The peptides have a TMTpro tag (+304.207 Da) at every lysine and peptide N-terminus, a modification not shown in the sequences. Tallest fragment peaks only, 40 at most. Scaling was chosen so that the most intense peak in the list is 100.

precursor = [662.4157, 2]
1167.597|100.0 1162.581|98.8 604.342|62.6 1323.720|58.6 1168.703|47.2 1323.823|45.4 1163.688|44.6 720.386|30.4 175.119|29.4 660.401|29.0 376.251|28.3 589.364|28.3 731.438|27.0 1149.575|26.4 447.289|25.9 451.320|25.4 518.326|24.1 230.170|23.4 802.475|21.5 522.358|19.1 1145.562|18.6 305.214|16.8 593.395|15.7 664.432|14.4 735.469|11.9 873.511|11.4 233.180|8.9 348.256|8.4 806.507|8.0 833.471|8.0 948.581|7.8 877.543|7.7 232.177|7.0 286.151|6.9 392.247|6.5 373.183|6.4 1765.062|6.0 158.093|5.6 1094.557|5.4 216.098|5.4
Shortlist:
1) AAAAAAAAK 99%
Molecular formula: C46[13C]14H104N12[15N]4O16
Theoretical neutral mass: 1322.8167 Da
Precursor mass error: +0.1 ppm
Backbone bonds with an ion: 8 of 8
Neutral mass: 1322.817 Da
Cleavage: one end was not made by the enzyme
Order not fixed by the main ion series: none
Fragment assignments: {"305.214": "tag ion", "348.256": "a1", "376.251": "b1", "447.289": "b2", "451.320": "y1", "518.326": "b3", "522.358": "y2", "589.364": "b4", "593.395": "y3", "660.401": "b5", "664.432": "y4", "731.438": "b6", "735.469": "y5", "802.475": "b7", "806.507": "y6", "873.511": "b8", "877.543": "y7", "948.581": "y8", "1323.823": "precursor"}

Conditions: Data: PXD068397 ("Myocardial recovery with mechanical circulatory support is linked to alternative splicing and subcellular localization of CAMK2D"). Source species: Homo sapiens. Proteins were subjected to digestion with trypsin. Instrument = Q Exactive HF-X. The peak lists were processed by MaxQuant, which moves fragments of known charge to their 1+ m/z.